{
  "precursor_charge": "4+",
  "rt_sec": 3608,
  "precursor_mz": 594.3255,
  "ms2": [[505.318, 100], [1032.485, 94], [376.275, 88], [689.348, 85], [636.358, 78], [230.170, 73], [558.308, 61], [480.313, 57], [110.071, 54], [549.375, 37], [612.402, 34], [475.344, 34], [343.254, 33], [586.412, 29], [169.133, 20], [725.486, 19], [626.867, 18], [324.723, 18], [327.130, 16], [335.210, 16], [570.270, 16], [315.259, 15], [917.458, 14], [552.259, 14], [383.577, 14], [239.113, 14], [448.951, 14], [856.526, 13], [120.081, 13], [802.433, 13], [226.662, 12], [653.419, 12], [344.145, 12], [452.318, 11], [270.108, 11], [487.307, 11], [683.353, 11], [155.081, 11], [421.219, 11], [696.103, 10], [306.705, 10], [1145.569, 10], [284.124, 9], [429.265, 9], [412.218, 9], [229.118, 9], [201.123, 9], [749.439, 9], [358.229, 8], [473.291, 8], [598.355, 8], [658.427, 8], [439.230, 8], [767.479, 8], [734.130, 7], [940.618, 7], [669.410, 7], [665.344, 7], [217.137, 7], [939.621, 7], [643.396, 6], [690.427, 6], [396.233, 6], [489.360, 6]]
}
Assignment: HTVTMIPGDGIGPELMLHVK(+229.16)
Match confidence: almost certain
Modified residues: a TMT 6/10/11-plex tag on K20 | Formula: C103[13C]4H177N26[15N]O29S2 | Calculated monoisotopic mass: 2373.2751 Da | Precursor mass error: -0.9 ppm | Matched intensity: 33% | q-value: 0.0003 | Protein match: Isocitrate dehydrogenase [NAD] subunit gamma 1, mitochondrial (Idh3g, P70404) | Organism: Mus musculus | Precursor neutral mass: 2373.273 Da | Order not fixed by the main ion series: H1-T2, V3-T4, P7-I11, P13-L15
Interpreted peaks:
mz,ion
110.071,imm. H
230.170,tag ion
239.113,b2
270.108,int. PGD
284.124,int. GPE
306.705,y3^2
327.130,int. PGDG
376.275,y1
421.219,b4-H2O
439.230,b4
475.344,y2
552.259,b5-H2O
570.270,b5
598.355,y8^2
612.402,y3
626.867,y9^2
665.344,b6-H2O
683.353,b6
725.486,y4
856.526,y5

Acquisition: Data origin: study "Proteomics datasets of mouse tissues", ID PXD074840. The sample under study is from Mus musculus. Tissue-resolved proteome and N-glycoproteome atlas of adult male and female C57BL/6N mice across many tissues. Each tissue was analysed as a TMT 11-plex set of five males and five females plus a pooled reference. Protease: trypsin. Fragmentation by HCD; spectra measured on Orbitrap Exploris 240.